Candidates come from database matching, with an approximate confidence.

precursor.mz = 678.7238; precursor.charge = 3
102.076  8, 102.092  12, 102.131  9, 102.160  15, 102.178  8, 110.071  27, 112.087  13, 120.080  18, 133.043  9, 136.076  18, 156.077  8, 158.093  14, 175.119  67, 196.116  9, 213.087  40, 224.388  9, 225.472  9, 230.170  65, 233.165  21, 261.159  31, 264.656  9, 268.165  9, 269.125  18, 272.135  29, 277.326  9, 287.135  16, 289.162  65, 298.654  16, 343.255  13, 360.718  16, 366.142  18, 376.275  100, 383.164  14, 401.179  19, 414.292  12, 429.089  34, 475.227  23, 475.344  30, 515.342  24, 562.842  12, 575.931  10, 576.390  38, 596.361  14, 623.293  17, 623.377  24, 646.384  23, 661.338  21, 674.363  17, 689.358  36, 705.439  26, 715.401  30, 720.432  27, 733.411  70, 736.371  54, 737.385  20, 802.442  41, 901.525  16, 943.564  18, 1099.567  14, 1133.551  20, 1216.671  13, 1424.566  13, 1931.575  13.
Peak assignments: [(230.170, "cleaved tag"), (268.165, "internal PIG"), (343.255, "b1"), (376.275, "y1"), (414.292, "b2"), (475.344, "y2"), (515.342, "b3"), (576.390, "y3"), (646.384, "b4"), (705.439, "y4"), (715.401, "b5-H2O"), (733.411, "b5"), (802.442, "y13-NH3++"), (943.564, "b7")]
Likeliest peptide: (tmt)-LATMSPIGTDLETVK(tmt) 99%
PTMs: a TMT 6/10/11-plex tag on the N-terminus and a TMT 6/10/11-plex tag on K15 | Elemental formula: C84[13C]8H158N18[15N]2O28S | Precursor error: +0.6 ppm | Matched intensity: 34% | Backbone bonds with an ion: 10 of 14 | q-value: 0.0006

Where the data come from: The biological source of the sample is Rattus norvegicus. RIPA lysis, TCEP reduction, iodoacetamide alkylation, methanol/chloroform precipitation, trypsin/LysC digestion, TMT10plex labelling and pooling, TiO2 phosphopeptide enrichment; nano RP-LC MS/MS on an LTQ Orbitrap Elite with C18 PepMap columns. Recorded for this sample: strain: INS-1E; material: cell lysate; medium: Krebs-Ringer bicarbonate HEPES buffer; multiplexed conditions: high glucose 16.7 mM and low glucose 2.5 mM at 5, 30 and 60 min. Digestion protease: trypsin. The instrument was LTQ Orbitrap Elite.